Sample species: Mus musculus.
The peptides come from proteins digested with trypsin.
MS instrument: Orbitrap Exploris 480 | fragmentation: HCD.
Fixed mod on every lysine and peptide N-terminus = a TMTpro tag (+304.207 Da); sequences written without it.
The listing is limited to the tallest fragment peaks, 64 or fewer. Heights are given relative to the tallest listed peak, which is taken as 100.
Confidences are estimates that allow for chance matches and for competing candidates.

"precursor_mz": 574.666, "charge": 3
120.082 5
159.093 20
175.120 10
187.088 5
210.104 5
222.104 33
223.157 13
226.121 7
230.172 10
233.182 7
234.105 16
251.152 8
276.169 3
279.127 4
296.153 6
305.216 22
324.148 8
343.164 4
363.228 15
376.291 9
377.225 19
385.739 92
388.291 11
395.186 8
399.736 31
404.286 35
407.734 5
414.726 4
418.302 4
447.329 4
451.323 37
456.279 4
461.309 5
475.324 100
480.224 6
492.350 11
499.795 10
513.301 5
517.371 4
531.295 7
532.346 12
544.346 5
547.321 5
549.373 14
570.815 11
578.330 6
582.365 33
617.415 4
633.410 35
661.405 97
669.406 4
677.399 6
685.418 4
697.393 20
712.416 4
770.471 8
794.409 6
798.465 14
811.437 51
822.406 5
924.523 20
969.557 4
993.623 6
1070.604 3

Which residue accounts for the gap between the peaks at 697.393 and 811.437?
The two peaks differ by 114.044; this matches asparagine (N), residue mass 114.043.

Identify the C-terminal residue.
K = lysine.

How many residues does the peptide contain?
Residues: 9.

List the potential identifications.
VAWHINDMK - near certain

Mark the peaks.
- imm(W), 159.093
- int. HI-CO, 223.157
- int. HI, 251.152
- int. WH-CO, 296.153
- intact tag, 305.216
- int. WH, 324.148
- int. IND, 343.164
- a1, 376.291
- int. AWH, 395.186
- b4++, 399.736
- b1, 404.286
- a2, 447.329
- y1, 451.323
- b5++, 456.279
- b2, 475.324
- int. HIND, 480.224
- b6++, 513.301
- y6++, 531.295
- b7++, 570.815
- y2, 582.365
- a3, 633.410
- b3, 661.405
- y3, 697.393
- a4, 770.471
- y4-NH3, 794.409
- b4, 798.465
- y4, 811.437
- y5, 924.523

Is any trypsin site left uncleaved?
None were missed.